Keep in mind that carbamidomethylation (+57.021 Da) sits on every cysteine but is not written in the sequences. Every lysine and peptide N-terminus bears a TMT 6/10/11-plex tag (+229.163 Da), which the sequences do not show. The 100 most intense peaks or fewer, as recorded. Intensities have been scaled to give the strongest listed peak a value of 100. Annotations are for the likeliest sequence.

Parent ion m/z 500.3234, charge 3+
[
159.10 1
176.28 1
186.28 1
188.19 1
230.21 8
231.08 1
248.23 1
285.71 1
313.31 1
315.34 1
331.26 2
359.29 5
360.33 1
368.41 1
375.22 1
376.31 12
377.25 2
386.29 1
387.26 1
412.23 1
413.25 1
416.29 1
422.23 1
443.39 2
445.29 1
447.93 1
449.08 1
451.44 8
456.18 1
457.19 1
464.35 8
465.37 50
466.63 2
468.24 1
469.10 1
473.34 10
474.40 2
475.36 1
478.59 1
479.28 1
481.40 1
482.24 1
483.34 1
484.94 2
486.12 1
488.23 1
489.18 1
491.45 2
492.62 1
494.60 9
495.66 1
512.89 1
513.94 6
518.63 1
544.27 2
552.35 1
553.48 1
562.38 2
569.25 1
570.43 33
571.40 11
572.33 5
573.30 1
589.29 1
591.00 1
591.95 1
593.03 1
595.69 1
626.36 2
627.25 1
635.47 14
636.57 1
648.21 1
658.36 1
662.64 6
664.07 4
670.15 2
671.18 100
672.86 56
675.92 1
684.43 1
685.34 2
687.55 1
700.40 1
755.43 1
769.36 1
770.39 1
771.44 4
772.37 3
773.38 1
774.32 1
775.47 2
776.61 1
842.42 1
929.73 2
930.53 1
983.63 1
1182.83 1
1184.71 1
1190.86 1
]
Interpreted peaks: 331.26 (a1) | 376.31 (y1) | 377.25 (y1 iso1) | 464.35 (y4^2+) | 465.37 (b4^2+) | 473.34 (y2 or b2) | 494.60 (precursor-18^3+) | 570.43 (y3) | 571.40 (y3 iso1) | 929.73 (b4) | 930.53 (b4 iso1)
Call: ENVKPPK
ID confidence: confident, 99%
Alternatives: none in contention
Molecular formula: C60[13C]12H122N13[15N]3O17
Monoisotopic mass: 1497.9487 Da
Cleavages seen: 3 of 6
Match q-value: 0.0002
Protein match: Phosphatidate cytidylyltransferase (PAPYR_3751, A0ABQ8UPR3)
Position in protein: 4-10
Protein's organism: Paratrimastix pyriformis
Residues the ladder does not order: E1-V3

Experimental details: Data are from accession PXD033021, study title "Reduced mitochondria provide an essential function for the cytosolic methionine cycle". The sample was taken from Paratrimastix pyriformis. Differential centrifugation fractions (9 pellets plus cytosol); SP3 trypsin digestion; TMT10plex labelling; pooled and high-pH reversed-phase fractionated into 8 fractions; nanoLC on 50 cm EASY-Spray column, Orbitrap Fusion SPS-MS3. Experimental condition: material: cells; tmt channels: differential centrifugation subcellular fractions (LOPIT). The digest was prepared with trypsin. Acquired on Orbitrap Fusion with CID. Fragment tolerance: 0.5 m/z.